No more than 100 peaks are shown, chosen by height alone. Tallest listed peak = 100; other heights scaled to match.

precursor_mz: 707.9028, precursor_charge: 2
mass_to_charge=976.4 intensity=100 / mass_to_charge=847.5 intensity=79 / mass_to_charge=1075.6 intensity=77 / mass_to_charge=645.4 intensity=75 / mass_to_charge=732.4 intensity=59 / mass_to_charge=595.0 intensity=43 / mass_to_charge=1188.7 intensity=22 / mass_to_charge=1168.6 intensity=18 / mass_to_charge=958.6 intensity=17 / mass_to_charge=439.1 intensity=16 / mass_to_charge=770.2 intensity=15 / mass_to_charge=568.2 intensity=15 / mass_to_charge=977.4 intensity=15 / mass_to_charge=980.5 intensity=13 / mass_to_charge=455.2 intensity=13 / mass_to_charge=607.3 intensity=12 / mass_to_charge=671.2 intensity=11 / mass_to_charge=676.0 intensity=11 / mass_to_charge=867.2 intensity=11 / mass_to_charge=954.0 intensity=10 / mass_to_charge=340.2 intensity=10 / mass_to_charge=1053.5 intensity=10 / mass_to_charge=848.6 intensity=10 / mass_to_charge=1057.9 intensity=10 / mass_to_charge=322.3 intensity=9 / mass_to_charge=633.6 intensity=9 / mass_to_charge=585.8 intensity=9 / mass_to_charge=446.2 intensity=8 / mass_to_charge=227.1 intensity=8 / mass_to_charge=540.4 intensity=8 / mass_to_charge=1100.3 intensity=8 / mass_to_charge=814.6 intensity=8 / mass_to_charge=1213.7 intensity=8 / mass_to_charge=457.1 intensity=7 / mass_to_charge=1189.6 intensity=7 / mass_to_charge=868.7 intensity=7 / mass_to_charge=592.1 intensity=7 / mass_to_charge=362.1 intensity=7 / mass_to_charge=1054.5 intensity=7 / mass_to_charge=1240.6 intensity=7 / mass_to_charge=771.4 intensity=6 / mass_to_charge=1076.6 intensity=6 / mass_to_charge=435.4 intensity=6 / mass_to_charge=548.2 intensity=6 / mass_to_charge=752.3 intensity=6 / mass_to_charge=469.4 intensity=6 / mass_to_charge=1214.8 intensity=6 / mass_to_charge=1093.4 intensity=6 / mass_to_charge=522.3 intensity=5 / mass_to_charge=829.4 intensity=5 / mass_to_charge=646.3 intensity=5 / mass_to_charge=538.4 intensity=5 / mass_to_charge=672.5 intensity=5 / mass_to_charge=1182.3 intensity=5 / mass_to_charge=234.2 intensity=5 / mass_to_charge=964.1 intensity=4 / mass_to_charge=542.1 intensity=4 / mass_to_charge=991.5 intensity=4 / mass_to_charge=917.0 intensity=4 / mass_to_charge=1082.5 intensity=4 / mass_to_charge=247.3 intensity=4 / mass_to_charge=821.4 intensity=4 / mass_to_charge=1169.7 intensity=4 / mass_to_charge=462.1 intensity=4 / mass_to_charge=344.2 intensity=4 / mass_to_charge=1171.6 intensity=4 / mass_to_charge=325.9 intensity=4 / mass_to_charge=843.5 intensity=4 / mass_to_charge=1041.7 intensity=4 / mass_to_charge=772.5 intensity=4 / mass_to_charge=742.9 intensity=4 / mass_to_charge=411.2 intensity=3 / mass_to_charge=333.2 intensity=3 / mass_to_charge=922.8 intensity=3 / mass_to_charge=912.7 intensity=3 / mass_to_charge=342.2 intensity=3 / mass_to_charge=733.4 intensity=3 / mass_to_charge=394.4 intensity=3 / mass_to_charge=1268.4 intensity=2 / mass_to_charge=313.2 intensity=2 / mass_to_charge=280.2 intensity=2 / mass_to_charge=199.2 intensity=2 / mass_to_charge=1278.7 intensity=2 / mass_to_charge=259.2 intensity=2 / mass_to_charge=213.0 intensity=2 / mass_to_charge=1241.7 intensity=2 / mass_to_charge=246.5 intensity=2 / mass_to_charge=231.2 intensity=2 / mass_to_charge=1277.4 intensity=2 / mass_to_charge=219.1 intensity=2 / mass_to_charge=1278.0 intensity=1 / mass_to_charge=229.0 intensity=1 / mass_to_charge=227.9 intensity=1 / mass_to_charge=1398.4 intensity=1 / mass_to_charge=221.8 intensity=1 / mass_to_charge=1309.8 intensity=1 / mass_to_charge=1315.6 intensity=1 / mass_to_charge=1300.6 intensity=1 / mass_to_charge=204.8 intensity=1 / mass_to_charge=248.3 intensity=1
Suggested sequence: LIIVEDSPLLM[Oxidation]R
Posterior probability: 99%
Alternatives: none in contention
Modifications: oxidation on M11 | Error: +0.6 ppm | Matched intensity: 68% | Bonds covered: 9 of 11 | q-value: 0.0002 | Protein's organism: Bacillus subtilis | Precursor neutral mass: 1413.791 Da
Fragment ions: y8 976.4, y7 847.5, y9 1075.6, y5 645.4, y6 732.4, y10++ 595.0, y10 1188.7, y8-H2O 958.6, b4 439.1, b7 770.2, b5 568.2, y8 iso1 977.4, b9 980.5, b8 867.2, b3 340.2, y7 iso1 848.6, b3-H2O or y2 322.3, y10-H2O++ 585.8, b2 227.1, a5 540.4, y10 iso1 1189.6, b11 1240.6, b7 iso1 771.4, y9 iso1 1076.6, y4 548.2, b7-H2O 752.3, y7-H2O 829.4, y5 iso1 646.3, y9++ 538.4, y10-NH3 1171.6, a4 411.2, y6 iso1 733.4, b11 iso1 1241.7

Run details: The sample was sourced from Bacillus subtilis subsp. subtilis str. 168. Sample details: strain: 168; material: cells; medium: LB; extract: anti-FLAG affinity pull-down, in-gel tryptic digest. Proteins were cut into peptides with trypsin. The peptides were measured on Q Exactive Plus. Fragment tolerance: 0.5 m/z.